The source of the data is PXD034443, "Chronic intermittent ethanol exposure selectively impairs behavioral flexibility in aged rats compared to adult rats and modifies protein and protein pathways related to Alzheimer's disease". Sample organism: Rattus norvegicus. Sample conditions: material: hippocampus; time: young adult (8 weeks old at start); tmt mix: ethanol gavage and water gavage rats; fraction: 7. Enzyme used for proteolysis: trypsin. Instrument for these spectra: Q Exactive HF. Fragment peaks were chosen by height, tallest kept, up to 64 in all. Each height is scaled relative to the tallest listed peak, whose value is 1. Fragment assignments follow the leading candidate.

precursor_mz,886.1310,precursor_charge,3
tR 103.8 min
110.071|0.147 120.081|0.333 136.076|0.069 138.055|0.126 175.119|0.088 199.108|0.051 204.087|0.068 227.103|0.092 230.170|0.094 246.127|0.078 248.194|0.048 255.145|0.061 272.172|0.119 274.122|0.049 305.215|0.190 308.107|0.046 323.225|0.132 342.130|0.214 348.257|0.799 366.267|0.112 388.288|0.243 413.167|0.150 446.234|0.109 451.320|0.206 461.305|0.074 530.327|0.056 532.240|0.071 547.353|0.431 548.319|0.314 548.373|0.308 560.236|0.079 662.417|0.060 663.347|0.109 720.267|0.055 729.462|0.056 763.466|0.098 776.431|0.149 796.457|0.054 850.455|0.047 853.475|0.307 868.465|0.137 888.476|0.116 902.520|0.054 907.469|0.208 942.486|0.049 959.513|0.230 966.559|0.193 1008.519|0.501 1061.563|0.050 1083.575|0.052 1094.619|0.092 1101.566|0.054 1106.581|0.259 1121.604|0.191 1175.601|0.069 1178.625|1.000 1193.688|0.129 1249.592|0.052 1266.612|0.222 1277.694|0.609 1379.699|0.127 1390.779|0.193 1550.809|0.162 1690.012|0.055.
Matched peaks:
imm F: 120.081
imm Y: 136.076
y1: 175.119
internal PE-CO: 199.108
internal PE: 227.103
internal C[Carbamidomethyl]I-CO: 246.127
y2-NH3: 255.145
y2: 272.172
internal C[Carbamidomethyl]I: 274.122
intact tag: 305.215
internal FC[Carbamidomethyl]: 308.107
internal PED: 342.130
internal PEDA: 413.167
b2-NH3: 530.327
b2: 547.353
y4: 548.319
internal PEDAF: 560.236
y5: 663.347
internal PEDAFC[Carbamidomethyl]: 720.267
y6: 776.431
b5: 888.476
y7: 907.469
b6: 959.513
y8: 1008.519
b7: 1106.581
y9: 1121.604
y10: 1178.625
b8-NH3: 1249.592
b8: 1266.612
y11: 1277.694
b9: 1379.699
y12: 1390.779
y13: 1550.809
Rank 1: NK[TMTpro]PEDAFC[Carbamidomethyl]IVGITMIDLYPR [confident]
Theoretical neutral mass: 2655.3725 Da
Precursor error: -0.5 ppm
Intensity explained: 62%
Bond coverage: 15 of 19
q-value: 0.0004
Taxon: Rattus norvegicus
Precursor neutral mass: 2655.371 Da
Stretches of unproven order: N1-K2, P3-D5, L17-Y18